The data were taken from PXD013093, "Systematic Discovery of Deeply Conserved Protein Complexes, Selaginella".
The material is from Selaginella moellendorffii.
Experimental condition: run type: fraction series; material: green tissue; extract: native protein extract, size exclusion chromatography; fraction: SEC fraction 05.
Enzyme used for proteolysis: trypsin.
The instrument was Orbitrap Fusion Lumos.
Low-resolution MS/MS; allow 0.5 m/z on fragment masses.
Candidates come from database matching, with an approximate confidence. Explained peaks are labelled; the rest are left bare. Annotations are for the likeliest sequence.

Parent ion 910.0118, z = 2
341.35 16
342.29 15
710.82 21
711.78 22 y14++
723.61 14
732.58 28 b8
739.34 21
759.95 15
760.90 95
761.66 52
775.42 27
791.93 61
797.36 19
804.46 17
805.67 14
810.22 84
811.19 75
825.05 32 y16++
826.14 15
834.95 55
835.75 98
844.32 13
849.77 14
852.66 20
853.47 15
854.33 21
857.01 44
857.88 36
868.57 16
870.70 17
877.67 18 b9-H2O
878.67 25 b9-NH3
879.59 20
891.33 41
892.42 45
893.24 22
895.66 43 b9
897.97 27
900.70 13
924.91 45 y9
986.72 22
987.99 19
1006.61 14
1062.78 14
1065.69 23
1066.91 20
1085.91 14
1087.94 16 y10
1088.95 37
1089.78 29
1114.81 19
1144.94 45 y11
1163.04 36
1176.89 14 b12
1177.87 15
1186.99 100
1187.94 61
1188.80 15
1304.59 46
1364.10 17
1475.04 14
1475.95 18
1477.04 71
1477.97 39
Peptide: AVQVGGYGYPALVALNVK [90%]
Modifications: none | Elemental formula: C85H135N21O23 | Calculated mass: 1818.0040 Da | Explained intensity: 14% | Backbone bonds with an ion: 6 of 17 | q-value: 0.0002 | Measured neutral mass: 1818.009 Da | Order not fixed by the main ion series: A1-V2, Q3-V4, G5-Y7, P10-L12, V13-K18